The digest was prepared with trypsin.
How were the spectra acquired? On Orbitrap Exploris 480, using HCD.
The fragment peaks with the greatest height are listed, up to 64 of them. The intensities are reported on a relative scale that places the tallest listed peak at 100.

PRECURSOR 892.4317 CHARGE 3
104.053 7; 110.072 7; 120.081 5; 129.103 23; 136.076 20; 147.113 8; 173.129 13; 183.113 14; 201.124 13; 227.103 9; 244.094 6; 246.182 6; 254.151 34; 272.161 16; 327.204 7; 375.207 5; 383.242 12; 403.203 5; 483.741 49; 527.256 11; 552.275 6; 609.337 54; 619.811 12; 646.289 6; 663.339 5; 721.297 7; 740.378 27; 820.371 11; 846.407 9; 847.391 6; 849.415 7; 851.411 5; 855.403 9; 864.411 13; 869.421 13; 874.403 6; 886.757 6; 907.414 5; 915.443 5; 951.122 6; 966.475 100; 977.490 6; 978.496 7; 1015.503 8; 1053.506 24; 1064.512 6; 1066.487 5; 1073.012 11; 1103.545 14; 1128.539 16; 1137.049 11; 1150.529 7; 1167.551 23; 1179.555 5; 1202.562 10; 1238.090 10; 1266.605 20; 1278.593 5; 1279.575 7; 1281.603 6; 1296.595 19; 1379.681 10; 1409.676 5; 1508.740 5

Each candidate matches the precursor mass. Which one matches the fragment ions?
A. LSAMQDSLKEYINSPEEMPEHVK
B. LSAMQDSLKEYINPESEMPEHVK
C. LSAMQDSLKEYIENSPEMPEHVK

The answer is LSAMQDSLKEYIENSPEMPEHVK, option C. Totals of matched b and y ions: 24 for A, 24 for B and 31 for C.

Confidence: 99%
Fragment annotation: y1 147.113, y2 246.182, y3 383.242, y5 609.337, y6 740.378, y7 869.421, y8 966.475, y8 2+ 483.741, y9 1053.506, y9 2+ 527.256, y10 1167.551, y11 1296.595, y12 1409.676, y15 2+ 915.443, y17 2+ 1015.503, y18 2+ 1073.012, y19 2+ 1137.049, y20 2+ 1202.562, y21 2+ 1238.090, y22 2+ 1281.603, b2 201.124, b3 272.161, b4 403.203, b6 646.289, b8 846.407, b10 1103.545, b10 2+ 552.275, b11 1266.605, b12 1379.681, b13 1508.740, b15 2+ 855.403, y1-H2O 129.103, y7-H2O 851.411, y10-NH3 1150.529, y11-H2O 1278.593, y11-NH3 1279.575, y19-NH3 2+ 1128.539, b2-H2O 183.113, b3-H2O 254.151, a2 173.129, a4 375.207, precursor-NH3 3+ 886.757, int PE 227.103, int QD 244.094, int PEMPEH 721.297, imm M 104.053, imm H 110.072, imm Y 136.076